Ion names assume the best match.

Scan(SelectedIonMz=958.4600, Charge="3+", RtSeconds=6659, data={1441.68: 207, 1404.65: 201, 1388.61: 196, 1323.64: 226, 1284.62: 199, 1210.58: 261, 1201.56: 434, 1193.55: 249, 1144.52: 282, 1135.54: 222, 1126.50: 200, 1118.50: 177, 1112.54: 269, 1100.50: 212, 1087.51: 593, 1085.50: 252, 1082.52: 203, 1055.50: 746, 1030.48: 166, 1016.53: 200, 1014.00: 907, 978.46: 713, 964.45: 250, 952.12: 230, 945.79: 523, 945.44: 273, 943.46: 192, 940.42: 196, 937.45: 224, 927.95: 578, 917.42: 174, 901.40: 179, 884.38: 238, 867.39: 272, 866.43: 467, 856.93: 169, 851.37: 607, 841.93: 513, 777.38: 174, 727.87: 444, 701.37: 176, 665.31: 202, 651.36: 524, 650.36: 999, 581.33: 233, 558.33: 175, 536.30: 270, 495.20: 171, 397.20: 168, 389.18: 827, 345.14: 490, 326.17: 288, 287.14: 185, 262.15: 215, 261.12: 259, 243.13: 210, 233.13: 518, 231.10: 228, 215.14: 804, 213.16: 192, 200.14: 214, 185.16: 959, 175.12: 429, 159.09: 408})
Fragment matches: 536.30 y4; 326.17 y5^2; 727.87 y12^2; 841.93 y14^2; 927.95 y16^2; 978.46 y17^2; 1014.00 y18^2; 1087.51 y19^2; 243.13 b2; 1135.54 y20-NH3^2; 901.40 b8-NH3; 215.14 a2; 345.14 internal TEN
Rank 1: EITENLM(+15.99)ATGDLDQDGRISFDEFIK
Match probability: 0.90
Close rivals: none in contention
Modified residues: oxidation on M7
Chemical formula: C123H193N31O46S
Explained intensity: 28%
Bonds covered: 9 of 24
Protein match: Plastin-2 (LCP1, P13796)
Protein positions: 52-76

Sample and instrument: Taxonomy: Homo sapiens. Peptides were generated by digestion with trypsin. The data were collected using HCD fragmentation.